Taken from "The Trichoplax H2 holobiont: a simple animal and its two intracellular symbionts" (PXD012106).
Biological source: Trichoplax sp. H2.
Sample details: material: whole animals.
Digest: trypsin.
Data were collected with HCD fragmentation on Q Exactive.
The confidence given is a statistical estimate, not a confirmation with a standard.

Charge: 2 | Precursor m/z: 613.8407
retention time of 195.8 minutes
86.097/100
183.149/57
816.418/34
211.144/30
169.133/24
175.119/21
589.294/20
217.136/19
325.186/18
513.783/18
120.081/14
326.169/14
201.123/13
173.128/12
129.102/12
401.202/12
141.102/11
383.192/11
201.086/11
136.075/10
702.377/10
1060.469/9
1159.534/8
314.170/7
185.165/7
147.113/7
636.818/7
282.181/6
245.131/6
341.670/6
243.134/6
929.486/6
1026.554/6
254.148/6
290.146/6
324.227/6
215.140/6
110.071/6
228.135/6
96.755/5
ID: LSPINIGIEDR - very high
Molecular formula: C53H91N15O18
Theoretical neutral mass: 1225.6667 Da
Error: +0.2 ppm
Share of listed intensity explained: 61%
Backbone bonds with an ion: 6 of 10
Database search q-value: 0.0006
From protein: 5'-nucleotidase (TRIADDRAFT_57018, B3RX71)
Precursor neutral mass: 1225.667 Da
Marked peaks: 86.097 = L/I immonium | 173.128 = a2 | 175.119 = y1 | 183.149 = internal-PI-CO | 201.123 = b2 | 211.144 = internal-PI | 215.140 = internal-IE-CO | 228.135 = internal-IN | 243.134 = internal-IE | 290.146 = y2 | 325.186 = internal-PIN | 513.783 = y9++ | 589.294 = y5 | 702.377 = y6 | 816.418 = y7 | 1026.554 = y9